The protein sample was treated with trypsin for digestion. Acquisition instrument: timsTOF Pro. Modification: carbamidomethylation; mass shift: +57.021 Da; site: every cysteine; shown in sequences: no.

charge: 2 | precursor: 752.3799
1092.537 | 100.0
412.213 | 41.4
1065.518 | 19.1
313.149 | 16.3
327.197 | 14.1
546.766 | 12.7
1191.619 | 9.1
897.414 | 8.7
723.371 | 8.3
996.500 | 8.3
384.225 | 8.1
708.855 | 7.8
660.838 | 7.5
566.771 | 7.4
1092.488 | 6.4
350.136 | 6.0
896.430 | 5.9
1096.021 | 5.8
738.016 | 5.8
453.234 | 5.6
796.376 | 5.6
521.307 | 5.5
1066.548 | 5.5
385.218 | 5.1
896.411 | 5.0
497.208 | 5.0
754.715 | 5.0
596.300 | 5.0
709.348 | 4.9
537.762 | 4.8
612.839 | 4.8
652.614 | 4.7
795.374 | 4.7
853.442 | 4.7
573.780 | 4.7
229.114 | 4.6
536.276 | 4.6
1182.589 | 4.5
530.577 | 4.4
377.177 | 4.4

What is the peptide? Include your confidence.
- SPQVPVTCVDVFR: confident

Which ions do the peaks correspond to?
313.149: b3, 412.213: b4, 521.307: internal PQVPV, 536.276: y4, 537.762: y9-H2O^2, 546.766: y9^2, 596.300: y10^2, 708.855: y12^2, 795.374: y6, 896.430: y7, 1065.518: b10-H2O, 1092.537: y9, 1182.589: b11, 1191.619: y10